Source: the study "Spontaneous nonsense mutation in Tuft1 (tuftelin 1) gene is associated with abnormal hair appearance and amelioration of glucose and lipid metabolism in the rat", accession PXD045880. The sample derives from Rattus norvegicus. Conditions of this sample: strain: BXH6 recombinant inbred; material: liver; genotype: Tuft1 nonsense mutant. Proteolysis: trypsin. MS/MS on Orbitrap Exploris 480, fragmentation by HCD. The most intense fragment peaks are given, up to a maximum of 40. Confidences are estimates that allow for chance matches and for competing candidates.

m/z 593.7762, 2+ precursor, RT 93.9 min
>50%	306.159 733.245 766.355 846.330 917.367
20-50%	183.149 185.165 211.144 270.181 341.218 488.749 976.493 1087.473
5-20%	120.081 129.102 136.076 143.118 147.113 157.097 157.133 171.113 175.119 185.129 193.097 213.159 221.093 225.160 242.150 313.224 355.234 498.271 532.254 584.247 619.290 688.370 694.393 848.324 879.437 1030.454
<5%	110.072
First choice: VGLAIC[+45.9877]YDMR (99%)
Formula: C50H83N13O14S3
Calculated mass: 1185.5345 Da
Mass error: +2.9 ppm
Matched intensity: 72%
Bonds covered: 9 of 9
Protein: Deaminated glutathione amidase (Nit1, Q7TQ94)
Observed mass: 1185.538 Da
Order not shown by the fragments: none
Assigned peaks: 175.119 y1 +R; 306.159 y2 +M; 584.247 y4 +YD; 733.245 y5 +C[+45.9877]; 846.330 y6 +I; 917.367 y7 +A; 1030.454 y8 +L; 1087.473 y9 +G; 157.097 b2 +VG; 270.181 b3 +L; 341.218 b4 +A; 766.355 b7 +IC[+45.9877]Y; 129.102 a2; 313.224 a4; 143.118 int(GL-CO); 157.133 int(LA-CO); 171.113 int(GL); 185.129 int(LA); 242.150 int(GLA); 355.234 int(GLAI); 136.076 imm(Y)